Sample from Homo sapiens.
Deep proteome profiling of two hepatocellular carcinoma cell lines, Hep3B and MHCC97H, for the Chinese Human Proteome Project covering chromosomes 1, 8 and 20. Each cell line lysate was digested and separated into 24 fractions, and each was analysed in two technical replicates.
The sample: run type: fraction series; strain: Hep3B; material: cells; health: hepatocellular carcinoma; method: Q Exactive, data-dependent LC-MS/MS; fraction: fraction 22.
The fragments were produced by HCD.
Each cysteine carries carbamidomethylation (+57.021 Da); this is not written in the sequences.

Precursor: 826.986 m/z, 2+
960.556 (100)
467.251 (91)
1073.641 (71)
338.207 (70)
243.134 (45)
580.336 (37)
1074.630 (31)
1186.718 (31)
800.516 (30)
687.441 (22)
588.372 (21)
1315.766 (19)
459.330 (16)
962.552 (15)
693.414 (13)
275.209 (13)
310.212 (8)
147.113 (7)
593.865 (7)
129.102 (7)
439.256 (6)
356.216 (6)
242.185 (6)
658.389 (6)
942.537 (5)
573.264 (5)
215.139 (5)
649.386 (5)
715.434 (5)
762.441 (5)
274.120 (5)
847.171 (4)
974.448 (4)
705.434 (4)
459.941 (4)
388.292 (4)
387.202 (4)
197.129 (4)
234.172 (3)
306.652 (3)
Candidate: (-17.03)-QIIELLCIVEALKK (confidence 0.99)
Elemental formula: C76H133N17O21S
Theoretical neutral mass: 1651.9583 Da
Intensity explained: 84%
Backbone bonds with an ion: 10 of 13
Protein match: CD2-associated protein (CD2AP, Q9Y5K6)
Precursor neutral mass: 1651.957 Da
Labelled peaks:
960.56 y_8
467.25 b_4
1073.64 y_9
338.21 b_3
243.13 int. IE
580.34 b_5
1186.72 y_10
687.44 y_6
588.37 y_5
1315.77 y_11
459.33 y_4
693.41 b_6
275.21 y_2
310.21 a_3
147.11 y_1
593.87 y_10^2
129.10 y_1-H2O
439.26 a_4
356.22 int. IIE
242.19 int. LK
658.39 y_11^2
942.54 y_8-H2O
215.14 int. IE-CO
649.39 y_11-H2O^2
274.12 int. LC
388.29 y_3
197.13 a_2